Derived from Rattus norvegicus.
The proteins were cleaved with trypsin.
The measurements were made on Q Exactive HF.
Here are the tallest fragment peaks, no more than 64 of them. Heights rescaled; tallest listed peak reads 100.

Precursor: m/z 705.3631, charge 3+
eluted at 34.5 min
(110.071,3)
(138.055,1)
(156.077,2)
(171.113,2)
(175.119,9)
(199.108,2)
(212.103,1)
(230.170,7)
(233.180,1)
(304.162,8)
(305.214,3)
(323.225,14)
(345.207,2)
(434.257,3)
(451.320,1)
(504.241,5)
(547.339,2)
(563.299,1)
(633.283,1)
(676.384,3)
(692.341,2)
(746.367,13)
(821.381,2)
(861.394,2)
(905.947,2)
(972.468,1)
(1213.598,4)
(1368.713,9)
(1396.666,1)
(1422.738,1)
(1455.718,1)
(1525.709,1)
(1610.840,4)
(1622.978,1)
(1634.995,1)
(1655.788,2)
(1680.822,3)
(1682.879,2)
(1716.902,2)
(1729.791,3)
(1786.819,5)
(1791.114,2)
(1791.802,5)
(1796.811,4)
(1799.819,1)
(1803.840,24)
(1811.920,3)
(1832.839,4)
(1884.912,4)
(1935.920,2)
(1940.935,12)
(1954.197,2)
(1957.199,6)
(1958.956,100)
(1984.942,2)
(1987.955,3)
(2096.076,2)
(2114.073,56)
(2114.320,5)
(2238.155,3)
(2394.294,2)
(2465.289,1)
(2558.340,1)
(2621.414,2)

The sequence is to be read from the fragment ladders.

Charge 3+ and m/z 705.3631 put the neutral mass of the precursor at 2113.067 Da.

The y series goes from the C-terminus, and its starting value is water plus a proton (19.018):
y1 175.119: +156.101 = R
y2 304.162: +129.043 = E
y4 504.241: +200.079 = maybe A + E; order not shown
y5 633.283: +129.042 = E
y6 746.367: +113.084 = L/I
y7 861.394: +115.027 = D
y9 1422.738: +561.344 = maybe E + K(+304.21); order not shown
y11 1680.822: +258.084 = a gap consistent with E + E
Beyond the last y ion, up to the whole peptide (MH+): 433.25 = E with the terminal +304.21

b ions, from the N-terminus, starting at a proton (1.007):
b1 434.257: +433.250 = E with the terminal +304.21
b2 563.299: +129.042 = E
b3 692.341: +129.042 = E
b4 821.381: +129.040 = E
b6 1368.713: +547.332 = maybe D + K(+304.21); order not shown
b8 1610.840: +242.127 = maybe E + L/I; order not shown

From b 821.381, y 861.394 and the neutral mass: 432.31 = K(+304.21)

Sequence with mass gaps: [+304.2071]-EEEEK[+304.2071]DLE<200.079>ER. L is written for L/I.

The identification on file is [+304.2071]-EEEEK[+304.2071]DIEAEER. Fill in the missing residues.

200.079 Da is AE, whose residues add up to 200.080.
The whole peptide comes to 2113.067 Da, against 2113.067 measured.

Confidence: 0.99
Marked peaks: y1 at 175.119, y2 at 304.162, tag ion at 305.214, b1 at 434.257, y4 at 504.241, b2 at 563.299, y5 at 633.283, b3 at 692.341, y6 at 746.367, b4 at 821.381, y7 at 861.394, b6 at 1368.713, y9 at 1422.738, b8 at 1610.840, y11 at 1680.822, p at 2114.073